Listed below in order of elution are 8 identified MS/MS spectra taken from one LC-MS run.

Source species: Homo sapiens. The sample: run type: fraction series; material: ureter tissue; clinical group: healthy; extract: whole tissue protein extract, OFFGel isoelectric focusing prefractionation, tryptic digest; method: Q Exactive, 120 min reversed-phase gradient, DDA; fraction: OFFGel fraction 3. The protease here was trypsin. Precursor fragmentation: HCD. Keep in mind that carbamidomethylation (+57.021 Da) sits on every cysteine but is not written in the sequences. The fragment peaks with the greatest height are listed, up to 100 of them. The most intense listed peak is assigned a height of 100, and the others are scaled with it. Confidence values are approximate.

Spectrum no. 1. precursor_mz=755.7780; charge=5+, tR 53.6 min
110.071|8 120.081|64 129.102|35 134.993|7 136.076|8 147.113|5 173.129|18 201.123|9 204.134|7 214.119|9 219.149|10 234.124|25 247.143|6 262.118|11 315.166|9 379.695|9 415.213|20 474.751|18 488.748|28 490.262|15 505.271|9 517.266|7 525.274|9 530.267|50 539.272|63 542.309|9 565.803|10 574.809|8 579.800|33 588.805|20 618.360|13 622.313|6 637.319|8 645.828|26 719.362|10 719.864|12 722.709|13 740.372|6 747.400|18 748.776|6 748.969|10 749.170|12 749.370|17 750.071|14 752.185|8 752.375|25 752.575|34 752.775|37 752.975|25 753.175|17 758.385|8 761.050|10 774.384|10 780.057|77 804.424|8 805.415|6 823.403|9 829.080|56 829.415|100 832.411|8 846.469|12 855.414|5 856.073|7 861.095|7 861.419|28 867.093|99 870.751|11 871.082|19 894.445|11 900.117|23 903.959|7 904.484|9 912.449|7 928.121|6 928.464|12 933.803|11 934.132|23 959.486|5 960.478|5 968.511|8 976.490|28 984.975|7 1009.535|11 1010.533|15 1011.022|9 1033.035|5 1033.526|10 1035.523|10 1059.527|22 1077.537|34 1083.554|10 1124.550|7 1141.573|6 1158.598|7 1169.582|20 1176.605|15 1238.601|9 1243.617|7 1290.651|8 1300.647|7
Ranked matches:
1) KLYHSEAFTVNFGDTEEAKKQINDYVEKGTQGK (confidence 0.99)
Mods: none
Calculated mass: 3773.8537 Da
Explained intensity: 76%
From protein: Alpha-1-antitrypsin (SERPINA1, P01009)
Labelled peaks:
110.071	imm. H
120.081	imm. F
129.102	y1-H2O
136.076	imm. Y
147.113	y1
173.129	int TV-CO
201.123	int TV
204.134	y2
214.119	int VN
234.124	int NF-CO
262.118	int NF
315.166	y3-NH3
379.695	b6++
415.213	b7++
488.748	b8++
490.262	y5
505.271	y9++
530.267	b9-H2O++
539.272	b9++
542.309	b4
579.800	b10-H2O++
588.805	b10++
618.360	y6
637.319	b11-NH3++
645.828	b11++
719.362	b12++
719.864	b12++ iso1
722.709	y19+++
740.372	y13++
747.400	y7
752.375	precursor-NH3^5
752.575	precursor-NH3^5 iso1
752.775	precursor-NH3^5 iso2
752.975	precursor-NH3^5 iso3
758.385	b6
761.050	y20+++
780.057	y21+++
804.424	y14++
829.080	y22+++
829.415	b7
846.469	y8
867.093	y23+++
900.117	y24+++
933.803	y25+++
934.132	y25+++ iso1
968.511	y17++
976.490	b8
1009.535	y9
1033.035	y18++
1059.527	b9-H2O
1077.537	b9
1083.554	y19++
1124.550	y10
1158.598	b10-H2O
1169.582	y21++
1176.605	b10
1238.601	y11
1290.651	b11

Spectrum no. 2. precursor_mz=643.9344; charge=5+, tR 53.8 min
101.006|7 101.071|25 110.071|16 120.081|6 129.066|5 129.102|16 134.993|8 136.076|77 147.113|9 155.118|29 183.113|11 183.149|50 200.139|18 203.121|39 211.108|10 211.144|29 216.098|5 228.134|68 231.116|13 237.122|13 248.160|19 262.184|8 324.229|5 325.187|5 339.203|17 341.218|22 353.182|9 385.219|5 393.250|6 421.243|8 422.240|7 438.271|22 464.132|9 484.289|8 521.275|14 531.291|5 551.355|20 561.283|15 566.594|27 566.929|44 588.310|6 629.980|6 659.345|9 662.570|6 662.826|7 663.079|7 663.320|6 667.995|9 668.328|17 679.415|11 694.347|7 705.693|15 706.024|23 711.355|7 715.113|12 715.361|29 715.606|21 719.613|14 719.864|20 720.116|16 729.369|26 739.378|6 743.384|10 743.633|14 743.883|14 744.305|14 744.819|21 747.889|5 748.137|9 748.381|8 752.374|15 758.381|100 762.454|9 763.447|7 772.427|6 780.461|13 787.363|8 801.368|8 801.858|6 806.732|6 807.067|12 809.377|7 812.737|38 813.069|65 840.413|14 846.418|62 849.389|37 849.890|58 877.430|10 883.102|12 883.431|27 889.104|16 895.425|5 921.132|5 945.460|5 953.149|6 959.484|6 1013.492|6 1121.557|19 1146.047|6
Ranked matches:
1) INLPIQTYSALNFRETSPEQRGSEVHTK (confidence 0.99)
Mods: none
Calculated mass: 3214.6371 Da
Explained intensity: 47%
From protein: Desmin (DES, P17661)
Labelled peaks:
101.071	imm. Q
110.071	imm. H
120.081	imm. F
129.102	y1-H2O
136.076	imm. Y
147.113	y1
200.139	a2
211.108	b2-NH3
228.134	b2
248.160	y2
324.229	int LPI
325.187	int NLP
339.203	int PIQ
341.218	b3
385.219	y3
421.243	b4-NH3
438.271	b4
484.289	y4
521.275	y9++
551.355	b5
629.980	y16+++
667.995	y17+++
668.328	y17+++ iso1
679.415	b6
705.693	y18+++
706.024	y18+++ iso1
729.369	y19+++
739.378	y7-H2O
758.381	y20+++
762.454	b7-H2O
780.461	b7
812.737	y21+++
813.069	y21+++ iso1
846.418	y22+++
889.104	y23+++

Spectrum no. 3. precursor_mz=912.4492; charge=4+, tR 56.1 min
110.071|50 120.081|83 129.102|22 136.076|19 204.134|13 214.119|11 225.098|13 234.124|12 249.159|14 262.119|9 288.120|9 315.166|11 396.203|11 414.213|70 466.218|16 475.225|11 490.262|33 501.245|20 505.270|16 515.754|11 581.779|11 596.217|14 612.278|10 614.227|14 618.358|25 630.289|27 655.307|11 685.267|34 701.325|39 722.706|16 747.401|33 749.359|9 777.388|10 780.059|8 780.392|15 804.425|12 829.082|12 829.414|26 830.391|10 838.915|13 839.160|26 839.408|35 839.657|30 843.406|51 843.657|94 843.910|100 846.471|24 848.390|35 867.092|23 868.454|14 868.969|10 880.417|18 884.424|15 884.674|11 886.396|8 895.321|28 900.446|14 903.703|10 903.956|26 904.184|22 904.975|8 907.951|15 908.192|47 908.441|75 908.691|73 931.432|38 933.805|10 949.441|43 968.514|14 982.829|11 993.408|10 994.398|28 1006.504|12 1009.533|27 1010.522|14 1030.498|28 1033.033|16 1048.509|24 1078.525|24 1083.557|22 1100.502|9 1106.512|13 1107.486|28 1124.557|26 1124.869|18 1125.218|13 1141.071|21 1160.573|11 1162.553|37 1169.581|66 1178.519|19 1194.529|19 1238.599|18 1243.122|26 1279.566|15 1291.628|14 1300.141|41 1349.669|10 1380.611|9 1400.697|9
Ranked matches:
1) LYHSEAFTVNFGDTEEAKKQINDYVEKGTQGK (confidence 0.99)
Mods: none
Calculated mass: 3645.7587 Da
Explained intensity: 75%
From protein: Alpha-1-antitrypsin (SERPINA1, P01009)
Labelled peaks:
110.071	imm. H
120.081	imm. F
129.102	y1-H2O
136.076	imm. Y
204.134	y2
214.119	int VN
225.098	int HS
234.124	int NF-CO
249.159	a2
262.119	int NF
288.120	int SEA
315.166	y3-NH3
396.203	b3-H2O
414.213	b3
466.218	b8-H2O++
475.225	b8++
490.262	y5
501.245	b4
505.270	y9++
515.754	b9-H2O++
581.779	b10++
612.278	b5-H2O
618.358	y6
630.289	b5
701.325	b6
722.706	y19+++
747.401	y7
780.059	y21+++
780.392	y21+++ iso1
804.425	y14++
829.082	y22+++
829.414	y22+++ iso1
830.391	b7-H2O
843.406	y30++++
843.657	y30++++ iso1
843.910	y30++++ iso2
846.471	y8
848.390	b7
867.092	y23+++
907.951	precursor-H2O++++
908.192	precursor-NH3++++
908.441	precursor-NH3++++ iso1
908.691	precursor-NH3++++ iso2
931.432	b8-H2O
933.805	y25+++
949.441	b8
968.514	y17++
982.829	y26+++
1006.504	y27+++
1009.533	y9
1030.498	b9-H2O
1033.033	y18++
1048.509	b9
1078.525	y29+++
1083.557	y19++
1124.557	y10
1141.071	y20++
1160.573	y21-H2O++
1162.553	b10
1169.581	y21++
1238.599	y11
1243.122	y22++
1300.141	y23++
1349.669	y24++

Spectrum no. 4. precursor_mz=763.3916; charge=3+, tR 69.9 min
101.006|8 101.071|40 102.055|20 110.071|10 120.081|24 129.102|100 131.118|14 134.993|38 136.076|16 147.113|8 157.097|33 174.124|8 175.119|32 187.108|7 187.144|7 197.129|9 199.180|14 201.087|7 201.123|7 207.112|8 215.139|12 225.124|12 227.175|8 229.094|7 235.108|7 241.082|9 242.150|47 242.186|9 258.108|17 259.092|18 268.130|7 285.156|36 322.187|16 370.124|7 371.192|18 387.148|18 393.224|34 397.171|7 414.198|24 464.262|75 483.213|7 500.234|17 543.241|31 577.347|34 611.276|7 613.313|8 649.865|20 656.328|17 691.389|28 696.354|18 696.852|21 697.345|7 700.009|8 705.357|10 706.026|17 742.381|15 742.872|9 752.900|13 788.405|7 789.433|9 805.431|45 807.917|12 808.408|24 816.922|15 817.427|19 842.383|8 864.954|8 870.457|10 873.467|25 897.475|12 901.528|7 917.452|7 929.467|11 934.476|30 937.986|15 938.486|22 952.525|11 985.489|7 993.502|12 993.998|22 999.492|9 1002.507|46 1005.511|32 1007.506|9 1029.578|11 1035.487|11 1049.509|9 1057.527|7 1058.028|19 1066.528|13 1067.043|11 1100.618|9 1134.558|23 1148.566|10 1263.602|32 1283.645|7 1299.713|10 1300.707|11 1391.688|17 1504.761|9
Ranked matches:
1) (carb)-LQEEIQLKEEAENNLAAFR (confidence 0.99)
Mods: carbamylation on the N-terminus
Calculated mass: 2287.1444 Da
Explained intensity: 73%
From protein: Desmin (DES, P17661)
Labelled peaks:
101.071	imm. Q
102.055	imm. E
120.081	imm. F
129.102	a1
157.097	b1
175.119	y1
201.087	int EA
229.094	int NN
241.082	int EE-H2O
242.150	int IQ
242.186	int LK
258.108	int QE
259.092	int EE
268.130	b2-NH3
285.156	b2
322.187	y2
371.192	int EIQ
387.148	int QEE
393.224	y3
397.171	b3-NH3
414.198	b3
464.262	y4
500.234	int QEEI
543.241	b4
577.347	y5
656.328	b5
691.389	y6
696.354	y12++
696.852	y12++ iso1
752.900	y13++
788.405	y7-NH3
805.431	y7
807.917	y14-H2O++
808.408	y14-NH3++
816.922	y14++
817.427	y14++ iso1
864.954	y15-NH3++
873.467	y15++
897.475	b7
917.452	y8-NH3
929.467	y16-NH3++
934.476	y8
937.986	y16++
938.486	y16++ iso1
993.502	y17-H2O++
993.998	y17-NH3++
1002.507	y17++
1005.511	y9
1057.527	b18++
1058.028	y18-NH3++
1066.528	y18++
1134.558	y10
1263.602	y11
1283.645	b10
1391.688	y12
1504.761	y13

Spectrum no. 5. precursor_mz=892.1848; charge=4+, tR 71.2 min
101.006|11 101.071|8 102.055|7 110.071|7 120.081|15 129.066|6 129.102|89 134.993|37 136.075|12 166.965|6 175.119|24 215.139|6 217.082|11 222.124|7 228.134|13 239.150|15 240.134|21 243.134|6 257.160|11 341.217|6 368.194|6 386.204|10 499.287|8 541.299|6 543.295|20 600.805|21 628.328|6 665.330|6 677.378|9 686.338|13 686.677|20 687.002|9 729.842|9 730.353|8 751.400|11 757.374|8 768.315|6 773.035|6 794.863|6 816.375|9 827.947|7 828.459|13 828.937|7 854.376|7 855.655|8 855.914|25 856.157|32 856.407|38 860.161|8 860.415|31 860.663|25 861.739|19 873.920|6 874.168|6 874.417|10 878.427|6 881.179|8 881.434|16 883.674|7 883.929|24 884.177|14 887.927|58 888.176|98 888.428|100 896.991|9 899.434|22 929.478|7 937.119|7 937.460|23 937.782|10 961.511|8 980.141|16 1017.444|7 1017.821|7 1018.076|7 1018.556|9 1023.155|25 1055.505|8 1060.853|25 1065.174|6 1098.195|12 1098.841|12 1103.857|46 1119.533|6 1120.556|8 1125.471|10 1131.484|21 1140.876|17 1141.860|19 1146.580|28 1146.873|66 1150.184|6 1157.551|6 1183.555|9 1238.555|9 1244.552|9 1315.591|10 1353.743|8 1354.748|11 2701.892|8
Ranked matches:
1) KQELEEILHEMEARLEEEEDRGQQLQAER (confidence 0.99)
Mods: none
Calculated mass: 3564.7115 Da
Explained intensity: 44%
From protein: Myosin-11 (MYH11, P35749)
Labelled peaks:
101.071	imm. Q
102.055	imm. E
110.071	imm. H
120.081	b2-H2O++
175.119	y1
239.150	b2-H2O
240.134	b2-NH3
257.160	b2
368.194	b3-H2O
386.204	b3
499.287	b4
543.295	y9++
600.805	y10++
628.328	b5
665.330	y11++
686.338	y17+++
686.677	y17+++ iso1
729.842	y12++
757.374	b6
773.035	y19+++
860.161	y28++++
860.415	b14-NH3++
861.739	y21+++
887.927	precursor-NH3++++
888.176	precursor-NH3++++ iso1
888.428	precursor-NH3++++ iso2
899.434	y22+++
929.478	y8
937.119	y23+++
980.141	y24+++
1023.155	y25+++
1060.853	y26+++
1103.857	y27+++
1183.555	b19++

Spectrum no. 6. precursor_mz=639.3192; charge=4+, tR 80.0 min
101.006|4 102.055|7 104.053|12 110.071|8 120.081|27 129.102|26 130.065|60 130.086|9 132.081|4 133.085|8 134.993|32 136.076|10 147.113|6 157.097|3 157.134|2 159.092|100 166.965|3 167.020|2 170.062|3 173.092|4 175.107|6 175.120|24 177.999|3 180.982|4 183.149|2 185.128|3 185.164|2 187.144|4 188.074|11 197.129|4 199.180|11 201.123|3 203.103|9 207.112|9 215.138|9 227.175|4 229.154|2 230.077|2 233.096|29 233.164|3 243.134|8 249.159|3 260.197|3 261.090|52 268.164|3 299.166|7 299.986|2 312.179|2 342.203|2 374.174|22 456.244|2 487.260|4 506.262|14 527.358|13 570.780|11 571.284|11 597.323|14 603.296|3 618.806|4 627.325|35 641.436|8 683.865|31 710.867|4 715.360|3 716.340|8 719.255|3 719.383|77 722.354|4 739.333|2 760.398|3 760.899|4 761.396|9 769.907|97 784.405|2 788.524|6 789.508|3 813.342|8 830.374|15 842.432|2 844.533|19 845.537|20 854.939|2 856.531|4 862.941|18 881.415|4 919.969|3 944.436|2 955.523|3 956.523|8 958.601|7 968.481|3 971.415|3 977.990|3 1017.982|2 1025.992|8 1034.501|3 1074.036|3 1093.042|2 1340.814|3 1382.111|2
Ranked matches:
1) MEILDNNWTALLELWDERHR (confidence 0.99)
Mods: none
Calculated mass: 2553.2434 Da
Explained intensity: 63%
From protein: Spectrin alpha chain, erythrocytic 1 (SPTA1, P02549)
Labelled peaks:
102.055	imm. E
104.053	imm. M
110.071	imm. H
157.134	int AL-CO
159.092	imm. W
173.092	int TA
175.120	y1
185.128	int AL
199.180	int IL-CO
215.138	int EI-CO
227.175	int IL
230.077	int DN
233.096	a2
243.134	int EI
261.090	b2
299.166	y4++
312.179	y2
342.203	int ILD
374.174	b3
456.244	y10+++
487.260	b4
506.262	y7++
570.780	y8++
571.284	y8++ iso1
597.323	y4
618.806	y9-NH3++
627.325	y9++
683.865	y10++
710.867	y11-NH3++
716.340	b6
719.383	y11++
760.899	y12-H2O++
761.396	y12-NH3++
769.907	y12++
813.342	b7-NH3
830.374	b7
862.941	y13++
881.415	y6-NH3
919.969	y14++
968.481	y15-NH3++
1025.992	y16-NH3++
1034.501	y16++

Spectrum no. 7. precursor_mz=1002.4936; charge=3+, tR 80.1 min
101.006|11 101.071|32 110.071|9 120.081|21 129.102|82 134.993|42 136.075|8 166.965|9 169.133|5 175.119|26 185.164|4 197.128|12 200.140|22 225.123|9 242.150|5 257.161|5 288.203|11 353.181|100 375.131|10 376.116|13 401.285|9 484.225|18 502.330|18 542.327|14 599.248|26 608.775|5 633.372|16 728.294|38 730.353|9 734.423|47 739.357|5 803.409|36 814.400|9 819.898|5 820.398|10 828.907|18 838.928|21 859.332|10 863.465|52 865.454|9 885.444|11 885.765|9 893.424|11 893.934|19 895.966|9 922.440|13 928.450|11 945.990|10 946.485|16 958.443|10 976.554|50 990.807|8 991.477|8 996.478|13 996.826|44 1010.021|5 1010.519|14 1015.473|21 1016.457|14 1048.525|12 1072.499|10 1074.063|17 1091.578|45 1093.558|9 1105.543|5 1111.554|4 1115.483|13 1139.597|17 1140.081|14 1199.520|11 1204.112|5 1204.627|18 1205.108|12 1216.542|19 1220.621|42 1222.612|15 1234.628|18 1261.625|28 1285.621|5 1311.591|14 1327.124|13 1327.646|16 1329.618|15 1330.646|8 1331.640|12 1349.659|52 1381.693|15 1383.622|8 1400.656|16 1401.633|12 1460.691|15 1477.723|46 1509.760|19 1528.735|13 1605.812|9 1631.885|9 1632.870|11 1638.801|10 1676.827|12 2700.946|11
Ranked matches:
1) (pyro)-QLQMDEMKQTIAKQEEDLETMTILR (confidence 0.99)
Mods: cyclisation to pyroglutamate on the N-terminus
Calculated mass: 3004.4555 Da
Explained intensity: 68%
From protein: Optineurin (OPTN, Q96CV9)
Labelled peaks:
101.071	imm. Q
175.119	y1
197.128	a2
200.140	int AK
225.123	b2
242.150	int LQ
257.161	int KQ
288.203	y2
353.181	b3
375.131	int QMD
376.116	int MDE
401.285	y3
484.225	b4
502.330	y4
599.248	b5
608.775	b10++
633.372	y5
728.294	b6
730.353	y12-H2O++
734.423	y6
739.357	y12++
803.409	y13++
819.898	b14-H2O++
820.398	b14-NH3++
828.907	b14++
838.928	y14++
859.332	b7
863.465	y7
893.424	b15++
945.990	y16++
946.485	y16++ iso1
976.554	y8
996.478	precursor-H2O+++
996.826	precursor-NH3+++
1010.021	y17++
1015.473	b17++
1074.063	y18++
1091.578	y9
1115.483	b9
1139.597	y19++
1199.520	b10-NH3
1204.112	y20++
1216.542	b10
1220.621	y10
1261.625	y21++
1311.591	b11-H2O
1327.124	y22++
1329.618	b11
1331.640	y11-H2O
1349.659	y11
1383.622	b12-NH3
1400.656	b12
1460.691	y12-NH3
1477.723	y12
1528.735	b13
1605.812	y13
1638.801	b14-H2O
1676.827	y14

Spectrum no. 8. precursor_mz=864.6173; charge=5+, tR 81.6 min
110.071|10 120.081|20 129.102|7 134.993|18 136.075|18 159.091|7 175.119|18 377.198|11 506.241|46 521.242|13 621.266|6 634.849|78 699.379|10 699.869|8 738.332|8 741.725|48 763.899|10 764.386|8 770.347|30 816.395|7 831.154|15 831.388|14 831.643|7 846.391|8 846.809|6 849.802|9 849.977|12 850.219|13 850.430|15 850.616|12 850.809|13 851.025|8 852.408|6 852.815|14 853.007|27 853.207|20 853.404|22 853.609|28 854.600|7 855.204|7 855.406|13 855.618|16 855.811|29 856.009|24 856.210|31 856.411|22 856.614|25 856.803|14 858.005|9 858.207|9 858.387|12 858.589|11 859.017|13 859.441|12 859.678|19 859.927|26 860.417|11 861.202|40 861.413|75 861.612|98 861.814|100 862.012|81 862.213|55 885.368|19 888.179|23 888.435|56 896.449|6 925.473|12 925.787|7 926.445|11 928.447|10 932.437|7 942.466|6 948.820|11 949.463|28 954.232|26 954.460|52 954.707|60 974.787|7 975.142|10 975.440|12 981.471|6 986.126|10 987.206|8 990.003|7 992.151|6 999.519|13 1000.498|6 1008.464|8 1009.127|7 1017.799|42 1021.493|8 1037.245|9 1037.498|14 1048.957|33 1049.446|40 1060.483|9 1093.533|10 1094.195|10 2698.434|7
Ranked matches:
1) (pyro)-QMRELEDRFASEASGYQDNIARLEEEIRHLKDEMAR (confidence 0.90)
Mods: cyclisation to pyroglutamate on the N-terminus
Calculated mass: 4318.0495 Da
Explained intensity: 25%
From protein: Desmin (DES, P17661)
Labelled peaks:
110.071	imm. H
120.081	imm. F
136.075	imm. Y
175.119	y1
377.198	y3
506.241	y4
521.242	b8++
621.266	y5
634.849	y10++
699.379	y11++
738.332	b12++
741.725	y18+++
763.899	y12++
770.347	b6
861.202	precursor-NH3^5
885.368	b7
948.820	y24+++
974.787	b25+++
990.003	y16-NH3++
999.519	y8
1017.799	b26+++
1048.957	b18++
1093.533	y28+++